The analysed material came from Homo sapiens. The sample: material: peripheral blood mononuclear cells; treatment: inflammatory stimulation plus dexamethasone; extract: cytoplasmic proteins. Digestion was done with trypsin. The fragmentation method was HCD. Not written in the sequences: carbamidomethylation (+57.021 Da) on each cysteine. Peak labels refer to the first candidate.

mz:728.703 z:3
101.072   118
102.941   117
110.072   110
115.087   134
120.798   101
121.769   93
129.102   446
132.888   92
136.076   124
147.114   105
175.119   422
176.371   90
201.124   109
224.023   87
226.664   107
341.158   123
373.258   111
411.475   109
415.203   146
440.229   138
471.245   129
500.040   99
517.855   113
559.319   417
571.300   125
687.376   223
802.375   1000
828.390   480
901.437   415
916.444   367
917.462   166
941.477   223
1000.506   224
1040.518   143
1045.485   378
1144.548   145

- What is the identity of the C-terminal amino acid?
  Arginine, written R.

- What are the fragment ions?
  175.119  y1 +R
373.258  y3 +VV
559.319  y5 +GE
687.376  y6 +Q
916.444  y8 +ND
1045.485  y9 +E
1144.548  y10 +V
471.245  b4
828.390  b7 +EEV
941.477  b8 +L
101.072  imm. Q

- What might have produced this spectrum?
  (carb)-MAKPEEVLVVENDQGEVVR (secure, 99%)